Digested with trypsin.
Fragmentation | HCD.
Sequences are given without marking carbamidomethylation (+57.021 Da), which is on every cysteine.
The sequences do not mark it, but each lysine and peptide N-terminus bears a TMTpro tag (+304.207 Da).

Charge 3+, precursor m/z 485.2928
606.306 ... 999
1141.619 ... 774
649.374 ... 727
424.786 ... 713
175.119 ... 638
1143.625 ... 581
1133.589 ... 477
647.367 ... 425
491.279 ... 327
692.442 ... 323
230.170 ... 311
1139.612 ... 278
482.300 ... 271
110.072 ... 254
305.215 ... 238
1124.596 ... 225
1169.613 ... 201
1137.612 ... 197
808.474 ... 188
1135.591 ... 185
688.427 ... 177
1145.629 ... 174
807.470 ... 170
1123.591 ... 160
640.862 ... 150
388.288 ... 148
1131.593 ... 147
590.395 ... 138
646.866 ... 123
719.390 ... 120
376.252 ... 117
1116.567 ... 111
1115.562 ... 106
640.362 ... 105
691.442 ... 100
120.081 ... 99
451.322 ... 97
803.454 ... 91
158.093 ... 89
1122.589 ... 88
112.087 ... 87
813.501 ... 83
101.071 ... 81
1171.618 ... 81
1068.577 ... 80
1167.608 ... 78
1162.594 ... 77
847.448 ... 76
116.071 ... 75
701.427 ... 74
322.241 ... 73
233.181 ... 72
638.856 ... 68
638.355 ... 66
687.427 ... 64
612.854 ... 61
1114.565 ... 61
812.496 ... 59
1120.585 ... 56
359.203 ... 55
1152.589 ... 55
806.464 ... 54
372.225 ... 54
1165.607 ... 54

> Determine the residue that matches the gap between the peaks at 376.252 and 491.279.
Here the gap is 115.027, a match for aspartate (D) with its residue mass of 115.027.

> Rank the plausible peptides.
- ADDIQKR [good, 90%]
- ADDLQKR [speculative, 10%]

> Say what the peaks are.
imm Q 101.071, imm R-NH3 112.087, y1-NH3 158.093, y1 175.119, whole tag 305.215, b1 376.252, y4++ 424.786, y5++ 482.300, b2 491.279, y2-NH3 590.395, b3 606.306, b4 719.390, b5 847.448

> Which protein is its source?
Spectrin beta chain, non-erythrocytic 1 (SPTBN1, Q01082, Homo sapiens), residues 1879 to 1885; number of other genes with the same peptide: 1.

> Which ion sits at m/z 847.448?
What appears at m/z 847.448 is b5, namely the first 5 residues (ADDIQ), charge 1+.

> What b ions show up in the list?
b1, b2, b3, b4 and b5.

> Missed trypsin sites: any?
n = 1; after K6.